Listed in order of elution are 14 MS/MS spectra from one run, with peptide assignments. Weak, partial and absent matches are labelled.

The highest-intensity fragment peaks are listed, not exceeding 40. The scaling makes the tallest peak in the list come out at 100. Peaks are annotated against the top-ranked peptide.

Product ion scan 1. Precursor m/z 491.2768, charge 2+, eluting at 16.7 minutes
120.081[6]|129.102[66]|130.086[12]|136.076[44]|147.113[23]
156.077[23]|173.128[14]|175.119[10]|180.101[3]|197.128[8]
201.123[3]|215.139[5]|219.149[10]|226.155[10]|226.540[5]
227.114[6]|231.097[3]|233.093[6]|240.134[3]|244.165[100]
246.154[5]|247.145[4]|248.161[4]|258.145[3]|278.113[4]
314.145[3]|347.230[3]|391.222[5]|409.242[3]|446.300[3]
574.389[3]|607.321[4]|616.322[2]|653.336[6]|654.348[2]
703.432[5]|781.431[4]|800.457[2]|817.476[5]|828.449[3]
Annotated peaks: 156.077: y1 +H, 227.114: y2 +A, 653.336: y6, 781.431: y7 +K, 391.222: y7 2+, 201.123: b2 +SL, 173.128: a2
Putative IDs:
1. SLKNQALAH - uncertain

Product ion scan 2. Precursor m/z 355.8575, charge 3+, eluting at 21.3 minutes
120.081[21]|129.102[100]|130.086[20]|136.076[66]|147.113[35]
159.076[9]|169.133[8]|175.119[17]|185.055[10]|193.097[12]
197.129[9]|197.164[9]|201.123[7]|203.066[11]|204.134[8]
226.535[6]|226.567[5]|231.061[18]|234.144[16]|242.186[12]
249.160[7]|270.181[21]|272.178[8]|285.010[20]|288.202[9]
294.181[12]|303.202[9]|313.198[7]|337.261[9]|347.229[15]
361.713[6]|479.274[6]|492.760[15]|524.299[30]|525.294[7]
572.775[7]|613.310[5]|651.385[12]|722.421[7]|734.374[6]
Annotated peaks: 147.113: y1 +K, 204.134: y2 +G, 303.202: y3 +V, 651.385: y6 +GYK, 722.421: y7 +A, 361.713: y7 2+, 129.102: y1-H2O, 130.086: y1-NH3, 201.123: a2, 136.076: imm. Y
Putative IDs:
1. LDDAGYKVGK - secure
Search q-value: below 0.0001
Cleavage: one end was not made by the enzyme

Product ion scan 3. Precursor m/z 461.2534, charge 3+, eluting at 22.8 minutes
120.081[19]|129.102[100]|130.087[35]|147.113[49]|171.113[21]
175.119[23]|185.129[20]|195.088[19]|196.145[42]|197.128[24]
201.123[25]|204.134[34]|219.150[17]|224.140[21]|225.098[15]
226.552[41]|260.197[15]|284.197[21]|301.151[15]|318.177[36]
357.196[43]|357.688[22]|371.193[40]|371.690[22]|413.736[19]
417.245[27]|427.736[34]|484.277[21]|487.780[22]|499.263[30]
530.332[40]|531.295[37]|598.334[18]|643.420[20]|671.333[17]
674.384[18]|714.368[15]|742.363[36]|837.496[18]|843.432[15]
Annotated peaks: 147.113: y1 +K, 499.263: y4 +HNT, 598.334: y5 +V, 671.333: b7, 129.102: y1-H2O, 130.087: y1-NH3
Putative IDs:
1. KEDLGGALVHNTK - favoured

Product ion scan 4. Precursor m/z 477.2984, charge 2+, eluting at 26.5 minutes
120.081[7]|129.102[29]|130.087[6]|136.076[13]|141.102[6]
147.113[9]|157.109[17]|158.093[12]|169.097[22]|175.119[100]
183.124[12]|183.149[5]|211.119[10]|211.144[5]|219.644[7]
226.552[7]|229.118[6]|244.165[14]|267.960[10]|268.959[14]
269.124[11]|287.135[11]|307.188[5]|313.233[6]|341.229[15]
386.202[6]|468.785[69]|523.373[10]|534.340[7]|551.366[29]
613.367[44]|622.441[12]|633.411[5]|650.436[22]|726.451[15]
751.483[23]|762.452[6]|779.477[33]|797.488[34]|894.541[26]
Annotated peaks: 175.119: y1 +R, 613.367: y5, 307.188: y5 2+, 726.451: y6 +I, 797.488: y7 +A, 341.229: b3 +RAI, 219.644: b4 2+ +P, 551.366: b5 +I, 650.436: b6 +V, 779.477: b7 +E, 157.109: y1-H2O, 158.093: y1-NH3, 287.135: y2-NH3, 386.202: y3-NH3, 211.119: b2-NH3, 534.340: b5-NH3, 633.411: b6-NH3, 762.452: b7-NH3, 313.233: a3, 523.373: a5, 622.441: a6, 751.483: a7, 468.785: parent-NH3 2+, 183.149: internal IP-CO, 211.144: internal IP, 229.118: internal VE
Putative IDs:
1. RAIPIVER - secure
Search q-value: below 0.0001
Cleavage: one end was not made by the enzyme

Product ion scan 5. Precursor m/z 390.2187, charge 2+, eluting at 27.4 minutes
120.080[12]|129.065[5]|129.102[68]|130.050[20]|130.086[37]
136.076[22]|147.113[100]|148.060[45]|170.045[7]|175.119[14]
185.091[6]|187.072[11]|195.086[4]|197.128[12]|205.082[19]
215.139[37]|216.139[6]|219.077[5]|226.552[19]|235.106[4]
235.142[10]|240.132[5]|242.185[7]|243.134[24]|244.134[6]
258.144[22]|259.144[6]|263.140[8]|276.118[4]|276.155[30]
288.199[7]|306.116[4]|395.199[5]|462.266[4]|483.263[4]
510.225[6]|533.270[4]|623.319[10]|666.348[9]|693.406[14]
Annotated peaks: 148.060: y1 +E, 205.082: y2 +G, 276.118: y3 +A, 666.348: y6 +KVY, 242.185: b2 +LK, 130.050: y1-H2O, 187.072: y2-H2O, 136.076: imm. Y
Putative IDs:
1. LKVYAGE - secure
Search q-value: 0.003
Cleavage: one end was not made by the enzyme

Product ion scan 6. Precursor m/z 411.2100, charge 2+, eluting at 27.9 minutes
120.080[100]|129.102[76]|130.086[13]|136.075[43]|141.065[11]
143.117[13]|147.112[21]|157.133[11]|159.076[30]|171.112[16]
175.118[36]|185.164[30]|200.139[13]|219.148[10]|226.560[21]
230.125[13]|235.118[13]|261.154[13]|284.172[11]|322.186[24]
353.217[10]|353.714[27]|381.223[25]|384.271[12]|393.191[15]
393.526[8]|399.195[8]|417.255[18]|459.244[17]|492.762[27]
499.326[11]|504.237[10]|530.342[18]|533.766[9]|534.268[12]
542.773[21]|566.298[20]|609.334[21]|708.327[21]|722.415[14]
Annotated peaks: 261.154: y2 +KN, 504.237: y5 +GDA, 708.327: y7 +GF, 171.112: b2 +IG, 143.117: a2, 120.080: imm. F
Putative IDs:
1. IGFGDAKN - uncertain

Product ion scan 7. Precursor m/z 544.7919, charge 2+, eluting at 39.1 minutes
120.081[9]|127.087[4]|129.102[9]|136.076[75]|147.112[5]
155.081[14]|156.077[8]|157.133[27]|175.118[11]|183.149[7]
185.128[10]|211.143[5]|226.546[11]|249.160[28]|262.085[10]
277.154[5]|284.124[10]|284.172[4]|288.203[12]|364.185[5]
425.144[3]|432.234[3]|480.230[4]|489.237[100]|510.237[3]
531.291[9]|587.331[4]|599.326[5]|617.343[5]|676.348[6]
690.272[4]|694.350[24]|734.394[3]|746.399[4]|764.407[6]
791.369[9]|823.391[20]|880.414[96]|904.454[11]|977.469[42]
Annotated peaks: 147.112: y1 +K, 676.348: y6, 791.369: y7 +D, 904.454: y8 +L, 185.128: b2 +AI, 129.102: y1-H2O, 157.133: a2
Putative IDs:
1. AILDC(+57.02)AQVAK - favoured

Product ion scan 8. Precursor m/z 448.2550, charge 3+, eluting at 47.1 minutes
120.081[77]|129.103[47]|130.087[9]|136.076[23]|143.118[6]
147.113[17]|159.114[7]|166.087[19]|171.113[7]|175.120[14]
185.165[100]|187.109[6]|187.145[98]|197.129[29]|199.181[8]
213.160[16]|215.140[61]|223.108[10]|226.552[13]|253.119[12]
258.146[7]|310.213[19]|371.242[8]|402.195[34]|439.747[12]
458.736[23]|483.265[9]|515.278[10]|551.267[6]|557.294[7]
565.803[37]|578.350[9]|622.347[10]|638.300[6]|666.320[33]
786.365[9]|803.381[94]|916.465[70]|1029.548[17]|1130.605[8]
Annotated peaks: 166.087: y1 +F, 253.119: y2 +S, 666.320: y5 +RQE, 803.381: y6 +H, 402.195: y6 2+, 916.465: y7 +I, 458.736: y7 2+, 1029.548: y8 +L, 515.278: y8 2+, 1130.605: y9 +T, 565.803: y9 2+, 622.347: y10 2+ +I, 213.160: b2 +VI, 557.294: y9-NH3 2+, 185.165: a2, 187.145: internal IT-CO, 197.129: internal IT-H2O, 215.140: internal IT, 551.267: internal HRQE, 120.081: imm. F
Putative IDs:
1. VITLIHRQESF - secure
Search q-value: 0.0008
Cleavage: one end was not made by the enzyme

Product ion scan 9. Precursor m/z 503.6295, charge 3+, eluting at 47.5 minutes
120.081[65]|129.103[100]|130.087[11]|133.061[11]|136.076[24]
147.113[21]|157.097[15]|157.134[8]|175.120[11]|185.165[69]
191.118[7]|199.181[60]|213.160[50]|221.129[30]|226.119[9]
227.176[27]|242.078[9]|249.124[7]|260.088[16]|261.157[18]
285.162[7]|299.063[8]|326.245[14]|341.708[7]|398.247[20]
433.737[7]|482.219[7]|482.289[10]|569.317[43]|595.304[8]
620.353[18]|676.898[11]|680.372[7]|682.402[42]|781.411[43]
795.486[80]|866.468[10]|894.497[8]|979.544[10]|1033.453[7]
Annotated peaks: 147.113: y1 +K, 261.157: y2 +N, 620.353: y10 2+, 676.898: y11 2+ +L, 157.097: b2 +GV, 130.087: y1-NH3, 129.103: a2, 136.076: imm. Y
Putative IDs:
1. GVLAQYRPHLLNK - favoured

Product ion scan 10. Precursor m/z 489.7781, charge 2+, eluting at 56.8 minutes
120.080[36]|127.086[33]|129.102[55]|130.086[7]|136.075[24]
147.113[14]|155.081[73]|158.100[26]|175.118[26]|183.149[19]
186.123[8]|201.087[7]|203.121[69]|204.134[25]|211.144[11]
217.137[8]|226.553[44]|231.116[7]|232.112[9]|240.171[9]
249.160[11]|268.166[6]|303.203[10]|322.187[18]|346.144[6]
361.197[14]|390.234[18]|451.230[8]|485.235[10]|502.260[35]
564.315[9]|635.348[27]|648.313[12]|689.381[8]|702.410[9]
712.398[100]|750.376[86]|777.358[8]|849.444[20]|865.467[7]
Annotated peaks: 147.113: y1 +K, 702.410: y6, 865.467: y7 +Y, 129.102: y1-H2O, 130.086: y1-NH3, 249.160: a2, 136.075: imm. Y
Putative IDs:
1. LYELALEK - outside chance
2. LYEIALEK - outside chance
3. IYIELAEK - outside chance

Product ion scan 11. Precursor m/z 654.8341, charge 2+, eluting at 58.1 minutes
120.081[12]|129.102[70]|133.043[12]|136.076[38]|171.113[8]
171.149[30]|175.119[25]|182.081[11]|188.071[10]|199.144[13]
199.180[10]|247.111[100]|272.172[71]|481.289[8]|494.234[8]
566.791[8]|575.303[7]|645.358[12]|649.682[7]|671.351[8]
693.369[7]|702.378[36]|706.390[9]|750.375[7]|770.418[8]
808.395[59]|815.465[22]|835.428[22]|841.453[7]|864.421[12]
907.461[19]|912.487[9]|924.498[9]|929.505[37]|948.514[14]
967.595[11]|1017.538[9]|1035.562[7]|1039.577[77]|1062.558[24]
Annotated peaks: 247.111: y2 +PM, 199.144: b2 +VV, 706.390: b6, 835.428: b7 +E, 948.514: b8 +L, 1062.558: b9 +N, 171.149: a2, 494.234: internal HELN
Putative IDs:
1. VVEQLHELNPM - secure
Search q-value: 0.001
Cleavage: one end was not made by the enzyme

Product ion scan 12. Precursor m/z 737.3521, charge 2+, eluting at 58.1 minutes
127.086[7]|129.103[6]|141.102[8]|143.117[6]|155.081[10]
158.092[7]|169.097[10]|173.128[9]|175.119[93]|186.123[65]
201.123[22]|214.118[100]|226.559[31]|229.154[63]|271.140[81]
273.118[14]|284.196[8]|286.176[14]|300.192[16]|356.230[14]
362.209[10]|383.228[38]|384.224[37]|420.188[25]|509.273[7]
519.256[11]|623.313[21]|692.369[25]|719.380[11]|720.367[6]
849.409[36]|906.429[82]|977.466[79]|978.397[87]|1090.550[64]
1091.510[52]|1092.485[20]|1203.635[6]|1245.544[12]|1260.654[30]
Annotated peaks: 229.154: y2 +PL, 286.176: y3 +G, 383.228: y4 +P, 978.397: b9, 1245.544: b12 +LPG
Putative IDs:
1. RYGGNEGEDLPGPL - favoured

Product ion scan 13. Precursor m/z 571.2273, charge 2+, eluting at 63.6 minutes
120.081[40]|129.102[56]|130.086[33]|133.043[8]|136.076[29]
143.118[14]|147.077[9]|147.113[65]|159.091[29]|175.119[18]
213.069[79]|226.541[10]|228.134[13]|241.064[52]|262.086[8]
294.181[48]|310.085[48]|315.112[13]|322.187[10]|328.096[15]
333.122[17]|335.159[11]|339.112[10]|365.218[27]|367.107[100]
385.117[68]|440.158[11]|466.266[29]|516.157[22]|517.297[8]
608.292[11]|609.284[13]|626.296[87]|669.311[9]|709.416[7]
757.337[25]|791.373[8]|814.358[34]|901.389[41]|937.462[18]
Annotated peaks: 147.113: y1 +K, 294.181: y2 +F, 365.218: y3 +A, 466.266: y4 +T, 626.296: y5 +C(+57.02), 757.337: y6 +M, 814.358: y7 +G, 901.389: y8 +S, 241.064: b2 +C(+39.99)P, 328.096: b3 +S, 385.117: b4 +G, 516.157: b5 +M, 129.102: y1-H2O, 130.086: y1-NH3, 608.292: y5-H2O, 310.085: b3-H2O, 367.107: b4-H2O, 213.069: a2, 262.086: internal C(+57.02)T, 315.112: internal C(+57.02)TA-H2O, 333.122: internal C(+57.02)TA, 120.081: imm. F, 133.043: imm. C(cam)
Putative IDs:
1. C(+39.99)PSGMC(+57.02)TAFK - favoured

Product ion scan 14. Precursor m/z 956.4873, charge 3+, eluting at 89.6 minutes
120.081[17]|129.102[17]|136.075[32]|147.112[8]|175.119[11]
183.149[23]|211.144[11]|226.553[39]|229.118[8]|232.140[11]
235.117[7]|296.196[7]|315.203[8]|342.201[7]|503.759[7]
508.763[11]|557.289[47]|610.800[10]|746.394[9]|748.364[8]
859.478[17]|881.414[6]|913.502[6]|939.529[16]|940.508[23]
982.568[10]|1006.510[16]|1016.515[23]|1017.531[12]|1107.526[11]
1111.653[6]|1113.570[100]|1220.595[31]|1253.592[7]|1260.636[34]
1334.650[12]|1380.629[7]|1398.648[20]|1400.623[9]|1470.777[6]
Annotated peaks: 147.112: y1 +K, 881.414: y7, 1220.595: y10 +PQ(+0.98)L, 610.800: y10 2+, 229.118: b2 +LD, 342.201: b3 +L, 129.102: y1-H2O, 120.081: imm. F, 136.075: imm. Y
Putative IDs:
1. LDLVDKLETNEYTLPQ(+0.98)LHFGTEYK - uncertain

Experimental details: The material is from Fervidobacterium pennivorans DSM 9078. The study asks which enzymes the thermophilic anaerobe Fervidobacterium pennivorans DSM 9078 uses to degrade chicken feather keratin. Cells were grown with feather or glucose as the sole carbon source, and both the cellular proteome and the exoproteome were analysed by label-free shotgun proteomics. Recorded for this sample: strain: DSM 9078; genome: CP003260. Proteins were proteolysed with trypsin. Instrument of acquisition: Orbitrap Exploris 480.